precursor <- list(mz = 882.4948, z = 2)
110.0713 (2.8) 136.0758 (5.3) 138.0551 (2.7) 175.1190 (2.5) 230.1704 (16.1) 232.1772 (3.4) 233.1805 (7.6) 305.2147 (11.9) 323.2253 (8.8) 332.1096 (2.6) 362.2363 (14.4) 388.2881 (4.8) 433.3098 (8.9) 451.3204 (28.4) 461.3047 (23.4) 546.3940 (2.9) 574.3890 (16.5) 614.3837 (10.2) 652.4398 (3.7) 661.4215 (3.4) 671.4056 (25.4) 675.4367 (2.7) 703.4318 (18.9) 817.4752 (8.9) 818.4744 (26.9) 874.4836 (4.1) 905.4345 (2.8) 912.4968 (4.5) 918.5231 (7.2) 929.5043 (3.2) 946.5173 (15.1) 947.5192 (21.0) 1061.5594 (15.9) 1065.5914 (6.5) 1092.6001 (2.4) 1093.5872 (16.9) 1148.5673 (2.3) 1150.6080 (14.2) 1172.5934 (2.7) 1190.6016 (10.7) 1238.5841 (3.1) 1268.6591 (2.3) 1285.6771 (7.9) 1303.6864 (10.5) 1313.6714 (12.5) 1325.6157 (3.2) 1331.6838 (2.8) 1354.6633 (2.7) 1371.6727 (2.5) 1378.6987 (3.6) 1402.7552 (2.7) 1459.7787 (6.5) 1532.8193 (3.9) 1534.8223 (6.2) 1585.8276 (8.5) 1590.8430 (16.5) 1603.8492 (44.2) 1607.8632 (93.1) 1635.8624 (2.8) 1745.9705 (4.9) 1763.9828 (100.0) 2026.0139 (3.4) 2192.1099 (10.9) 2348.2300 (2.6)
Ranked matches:
#1 (+304.21)-GVLENEFGYK(+304.21)	secure
PTMs: a TMTpro tag on the N-terminus and a TMTpro tag on K10
Molecular formula: C69[13C]14H128N14[15N]4O23
Precursor mass error: -0.0 ppm
Share of listed intensity explained: 60%
Taxon: Rattus norvegicus
Precursor neutral mass: 1762.975 Da
Explained peaks: 136.0758: Imm-Y, 305.2147: tag ion, 362.2363: b1, 433.3098: a2, 451.3204: y1, 461.3047: b2, 546.3940: a3, 574.3890: b3, 614.3837: y2, 671.4056: y3, 675.4367: a4, 703.4318: b4, 817.4752: b5, 818.4744: y4, 918.5231: a6, 946.5173: b6, 947.5192: y5, 1061.5594: y6, 1065.5914: a7, 1093.5872: b7, 1150.6080: b8, 1172.5934: y7-H2O, 1190.6016: y7, 1285.6771: y8-H2O, 1303.6864: y8, 1313.6714: b9, 1402.7552: y9, 1763.9828: parent

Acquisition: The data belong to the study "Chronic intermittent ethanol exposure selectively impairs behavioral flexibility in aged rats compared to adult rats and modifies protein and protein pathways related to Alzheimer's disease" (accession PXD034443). Sample: Rattus norvegicus. Conditions of this sample: material: hippocampus; time: young adult (8 weeks old at start); tmt mix: ethanol gavage and water gavage rats; fraction: 2. Proteins were digested with trypsin. Run on Q Exactive HF.